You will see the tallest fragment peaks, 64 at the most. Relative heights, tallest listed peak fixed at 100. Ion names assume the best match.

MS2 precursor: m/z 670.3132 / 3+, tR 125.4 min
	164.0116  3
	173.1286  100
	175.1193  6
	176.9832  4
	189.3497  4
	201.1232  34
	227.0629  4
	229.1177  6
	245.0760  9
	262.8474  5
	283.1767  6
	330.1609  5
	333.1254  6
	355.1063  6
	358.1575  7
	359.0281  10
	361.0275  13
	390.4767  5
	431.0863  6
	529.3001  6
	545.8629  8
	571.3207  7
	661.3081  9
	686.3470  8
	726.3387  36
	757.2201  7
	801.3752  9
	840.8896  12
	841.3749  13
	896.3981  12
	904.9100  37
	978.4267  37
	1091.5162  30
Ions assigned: 175.12 [y1] | 726.34 [y5] | 841.37 [y6] | 978.43 [y7] | 1091.52 [y8] | 904.91 [y14++] | 201.12 [b2] | 330.16 [b3] | 896.40 [y14-NH3++] | 173.13 [a2] | 229.12 [int. VE] | 245.08 [int. ED]
Potential peptides:
- TVEDIMTQLHDC(+57.02)FMIR - fairly high, 90%
PTMs: carbamidomethylation on C12 | Chemical formula: C85H137N23O27S3 | Theoretical neutral mass: 2007.9216 Da | Mass error: -1.9 ppm | From protein: Metal transporter CNNM4 (Cnnm4, Q69ZF7) | Organism: Mus musculus | Stretches of unproven order: T1-V2, D4-Q8, C12-I15

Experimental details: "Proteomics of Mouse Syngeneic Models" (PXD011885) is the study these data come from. The biological source of the sample is Mus musculus. Ten commonly used mouse syngeneic tumor models were characterised by proteomics, alongside genomics and transcriptomics, to compare them with human tumors for immuno-oncology model selection. Cells grown in vitro and tumors grown in immunocompetent strain-matched mice were split into membrane-enriched and soluble fractions. These runs are membrane fractions, one per model. Recorded for this sample: strain: CT26; tumor type: colorectal cancer; extract: membrane-enriched fraction. Enzymatic digestion was performed using trypsin. MS instrument: Q Exactive | fragmentation: HCD.